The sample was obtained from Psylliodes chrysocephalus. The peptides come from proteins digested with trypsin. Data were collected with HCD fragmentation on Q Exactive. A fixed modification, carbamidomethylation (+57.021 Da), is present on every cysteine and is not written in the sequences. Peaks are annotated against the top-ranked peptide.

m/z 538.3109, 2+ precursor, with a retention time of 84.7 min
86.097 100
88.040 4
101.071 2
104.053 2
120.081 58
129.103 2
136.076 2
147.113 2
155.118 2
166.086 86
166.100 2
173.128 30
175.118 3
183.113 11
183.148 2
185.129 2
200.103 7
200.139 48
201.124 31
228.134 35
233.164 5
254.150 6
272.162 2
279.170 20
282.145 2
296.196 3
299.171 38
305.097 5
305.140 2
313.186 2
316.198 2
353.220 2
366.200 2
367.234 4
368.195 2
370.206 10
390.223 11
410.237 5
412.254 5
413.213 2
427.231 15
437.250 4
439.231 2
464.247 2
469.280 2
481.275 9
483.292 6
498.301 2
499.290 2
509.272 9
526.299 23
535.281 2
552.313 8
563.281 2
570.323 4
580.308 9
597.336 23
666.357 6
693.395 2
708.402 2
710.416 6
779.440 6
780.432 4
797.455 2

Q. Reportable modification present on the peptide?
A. Modifications to report: none.

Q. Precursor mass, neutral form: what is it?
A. The m/z less the proton mass (1.00728), all multiplied by 2, is 1074.607 Da.

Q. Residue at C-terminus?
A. Phenylalanine, F.

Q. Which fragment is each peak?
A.
166.086 → y1 +F
279.170 → y2 +L
366.200 → y3 +S
228.134 → b2 +NI
299.171 → b3 +A
427.231 → b4 +Q
526.299 → b5 +V
597.336 → b6 +A
710.416 → b7 +I
797.455 → b8 +S
282.145 → b3-NH3
509.272 → b5-NH3
580.308 → b6-NH3
693.395 → b7-NH3
779.440 → b8-H2O
780.432 → b8-NH3
200.139 → a2
498.301 → a5
173.128 → internal-IS-CO
183.113 → internal-IS-H2O
185.129 → internal-IA
200.103 → internal-AQ
201.124 → internal-IS
254.150 → internal-AIS-H2O
272.162 → internal-AIS
313.186 → internal-IAQ
370.206 → internal-AQVA
412.254 → internal-IAQV
86.097 → imm(L/I)
101.071 → imm(Q)
120.081 → imm(F)

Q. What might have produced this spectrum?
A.
1) NIAQVAISLF	0.99

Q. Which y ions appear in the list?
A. y1, y2 and y3.

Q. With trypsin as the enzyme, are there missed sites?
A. No, none.

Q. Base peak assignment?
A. That peak, m/z 86.097, is imm(L/I): the immonium ion of leucine or isoleucine.

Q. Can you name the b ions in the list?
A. b2, b3, b4, b5, b6, b7 and b8.